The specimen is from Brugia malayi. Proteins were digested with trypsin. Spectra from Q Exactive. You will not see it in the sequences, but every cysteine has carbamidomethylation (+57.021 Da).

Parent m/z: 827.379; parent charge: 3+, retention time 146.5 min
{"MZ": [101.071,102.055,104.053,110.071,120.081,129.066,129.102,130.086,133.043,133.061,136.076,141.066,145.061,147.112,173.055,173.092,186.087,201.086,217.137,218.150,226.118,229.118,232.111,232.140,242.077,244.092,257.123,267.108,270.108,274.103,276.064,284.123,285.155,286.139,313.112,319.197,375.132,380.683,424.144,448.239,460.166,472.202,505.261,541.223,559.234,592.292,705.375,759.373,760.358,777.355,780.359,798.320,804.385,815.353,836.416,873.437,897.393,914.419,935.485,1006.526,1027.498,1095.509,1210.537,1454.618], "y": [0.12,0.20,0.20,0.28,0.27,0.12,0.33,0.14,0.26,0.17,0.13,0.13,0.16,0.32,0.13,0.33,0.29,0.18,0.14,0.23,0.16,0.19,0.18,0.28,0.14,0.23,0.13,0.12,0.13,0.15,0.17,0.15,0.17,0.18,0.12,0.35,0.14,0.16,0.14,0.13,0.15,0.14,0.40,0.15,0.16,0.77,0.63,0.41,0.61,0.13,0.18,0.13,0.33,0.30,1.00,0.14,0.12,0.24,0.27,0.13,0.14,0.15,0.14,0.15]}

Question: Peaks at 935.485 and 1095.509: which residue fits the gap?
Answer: The step is 160.024; cysteine (C) with carbamidomethylation has residue mass 160.031 and matches it.

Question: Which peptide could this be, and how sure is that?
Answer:
1. AEGSDVANAVLDGADCVMLSGETAK - 0.99

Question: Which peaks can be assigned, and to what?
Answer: 147.11 y1 | 218.15 y2 | 319.20 y3 | 448.24 y4 | 505.26 y5 | 592.29 y6 | 705.38 y7 | 836.42 y8 | 935.49 y9 | 1095.51 y10 | 1210.54 y11 | 201.09 b2 | 460.17 b5 | 559.23 b6 | 815.35 b9 | 914.42 b10 | 1027.50 b11 | 129.10 y1-H2O | 130.09 y1-NH3 | 541.22 b6-H2O | 798.32 b9-NH3 | 897.39 b10-NH3 | 173.09 a2 | 101.07 int(GA-CO) | 129.07 int(GA) | 145.06 int(GS) | 173.06 int(DG) | 186.09 int(AN) | 229.12 int(LD) | 244.09 int(DGA) | 257.12 int(ANA) | 274.10 int(EGS) | 276.06 int(DC) | 285.16 int(VAN) | 286.14 int(DVA) | 375.13 int(DCV) | 102.06 immonium E | 104.05 immonium M | 133.04 immonium C(cam)

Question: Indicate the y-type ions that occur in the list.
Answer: y1, y2, y3, y4, y5, y6, y7, y8, y9, y10 and y11.

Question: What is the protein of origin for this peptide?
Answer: Pyruvate kinase (Bma-pyk-1, A0A0K0JAY7), residues 368 to 392; the same sequence is also encoded elsewhere (other genes: 1).

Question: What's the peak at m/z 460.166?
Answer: The m/z 460.166 peak is b5, meaning the first 5 residues (AEGSD), charge 1+.